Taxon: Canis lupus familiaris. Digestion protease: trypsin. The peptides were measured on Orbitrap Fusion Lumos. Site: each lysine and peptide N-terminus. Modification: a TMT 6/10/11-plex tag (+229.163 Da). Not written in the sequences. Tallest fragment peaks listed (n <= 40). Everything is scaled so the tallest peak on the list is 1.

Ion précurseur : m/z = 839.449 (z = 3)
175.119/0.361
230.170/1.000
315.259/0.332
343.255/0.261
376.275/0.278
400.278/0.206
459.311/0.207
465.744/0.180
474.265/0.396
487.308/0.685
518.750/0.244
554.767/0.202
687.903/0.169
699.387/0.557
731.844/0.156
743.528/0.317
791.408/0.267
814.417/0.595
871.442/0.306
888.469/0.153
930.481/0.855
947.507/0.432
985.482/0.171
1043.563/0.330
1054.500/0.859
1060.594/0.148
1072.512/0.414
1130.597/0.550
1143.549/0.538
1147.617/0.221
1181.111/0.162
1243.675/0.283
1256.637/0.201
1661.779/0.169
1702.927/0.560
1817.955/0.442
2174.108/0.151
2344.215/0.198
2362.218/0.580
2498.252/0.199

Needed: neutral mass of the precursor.
2515.325 Da, obtained as 3 × (m/z − 1.00728).

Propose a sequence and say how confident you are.
LGSPDDGNSALLSLPGYRPTTR
ID confidence: 99%

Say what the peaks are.
y1 175.119, intact tag 230.170, a1 315.259, b1 343.255, b2 400.278, a3 459.311, y8-NH3^2 465.744, y4 474.265, b3 487.308, b5 699.387, b6 814.417, b7 871.442, y8-NH3 930.481, y8 947.507, b8 985.482, y9-NH3 1043.563, b9-H2O 1054.500, y9 1060.594, b9 1072.512, y10-NH3 1130.597, b10 1143.549, y10 1147.617, y11-NH3 1243.675, b11 1256.637, y16 1702.927, y17 1817.955, y21 2174.108

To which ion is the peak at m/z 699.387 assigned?
m/z 699.387 is b5: the first 5 residues (LGSPD), charge 1+.